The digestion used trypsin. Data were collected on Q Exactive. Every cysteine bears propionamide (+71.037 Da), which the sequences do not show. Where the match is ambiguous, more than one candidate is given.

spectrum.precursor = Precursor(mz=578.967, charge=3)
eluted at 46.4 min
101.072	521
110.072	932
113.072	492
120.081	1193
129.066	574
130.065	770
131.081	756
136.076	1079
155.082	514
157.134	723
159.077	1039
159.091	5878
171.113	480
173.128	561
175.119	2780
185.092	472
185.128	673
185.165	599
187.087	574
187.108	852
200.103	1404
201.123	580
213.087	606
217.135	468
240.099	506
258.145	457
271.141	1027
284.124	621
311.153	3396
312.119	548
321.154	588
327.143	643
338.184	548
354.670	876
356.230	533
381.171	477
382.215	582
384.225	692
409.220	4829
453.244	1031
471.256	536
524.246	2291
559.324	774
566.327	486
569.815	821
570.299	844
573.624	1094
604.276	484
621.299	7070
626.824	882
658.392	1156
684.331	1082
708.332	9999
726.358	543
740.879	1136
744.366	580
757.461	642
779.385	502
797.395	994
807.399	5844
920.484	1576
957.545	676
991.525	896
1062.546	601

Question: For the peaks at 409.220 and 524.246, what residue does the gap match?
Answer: The spacing of 115.026 matches aspartate (D), whose residue mass is 115.027.

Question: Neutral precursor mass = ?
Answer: Computed: 1733.879 Da. Method: (m/z − 1.00728) × 3.

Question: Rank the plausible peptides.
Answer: GTWSLGAAALVSPDAYR
Chance of being right: 99%
Not ruled out: none in contention

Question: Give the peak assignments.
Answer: 708.332 [y6], 621.299 [y5], 159.091 [Imm-W], 807.399 [y7], 409.220 [y3], 311.153 [y5++], 175.119 [y1], 524.246 [y4], 920.484 [y8], 200.103 [GAA internal], 136.076 [Imm-Y], 159.077 [b2], 271.141 [GAAA internal], 797.395 [b9-H2O], 991.525 [y9], 354.670 [y6++], 187.108 [VS internal], 131.081 [a2], 157.134 [AL-CO internal], 185.128 [AL internal], 327.143 [b3-H2O], 284.124 [PDA internal], 213.087 [PD internal], 321.154 [y2-NH3], 744.366 [b8], 201.123 [SL internal], 129.066 [GA internal], 173.128 [SL-CO internal], 338.184 [y2], 726.358 [b8-H2O], 101.072 [GA-CO internal], 604.276 [y5-NH3], 171.113 [LG internal], 185.092 [SP internal], 258.145 [SLG internal]

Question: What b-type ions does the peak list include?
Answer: b2 and b8.

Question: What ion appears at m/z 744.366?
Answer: m/z 744.366 is identified as b8, representing the first 8 residues (GTWSLGAA), charge 1+.